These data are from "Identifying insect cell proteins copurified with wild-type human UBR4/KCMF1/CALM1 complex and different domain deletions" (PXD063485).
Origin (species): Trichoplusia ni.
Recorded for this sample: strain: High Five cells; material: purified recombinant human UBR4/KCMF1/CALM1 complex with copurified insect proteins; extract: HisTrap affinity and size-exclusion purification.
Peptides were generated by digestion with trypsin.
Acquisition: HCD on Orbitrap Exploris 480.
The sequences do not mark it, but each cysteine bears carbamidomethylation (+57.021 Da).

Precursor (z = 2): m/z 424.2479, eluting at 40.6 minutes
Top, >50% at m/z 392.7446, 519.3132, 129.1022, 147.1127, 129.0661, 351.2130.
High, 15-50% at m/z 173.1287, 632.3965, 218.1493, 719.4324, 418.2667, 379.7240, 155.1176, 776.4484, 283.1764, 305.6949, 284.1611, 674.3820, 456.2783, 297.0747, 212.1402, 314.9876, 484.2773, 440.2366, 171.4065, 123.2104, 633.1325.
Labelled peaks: y1 +K (147.1127) | y2 +A (218.1493) | y4 +SL (418.2667) | y5 +T (519.3132) | y6 +L (632.3965) | y7 +S (719.4324) | y8 +G (776.4484) | b2 +AG (129.0661) | y1-H2O (129.1022) | y7-H2O²⁺ (351.2130) | y8-H2O²⁺ (379.7240)
Likeliest peptide: AGSLTSLAK
Probability correct: 99%
Mods: none; Calculated mass: 846.4811 Da; Error: +0.2 ppm; Explained intensity: 54%; Cleavages seen: 7 of 8; Protein match: Nucleolar protein 56 (LOC113494788, A0A7E5VL44); Protein positions: 314-322; Precursor neutral mass: 846.481 Da; Order taken from the database: S6-L7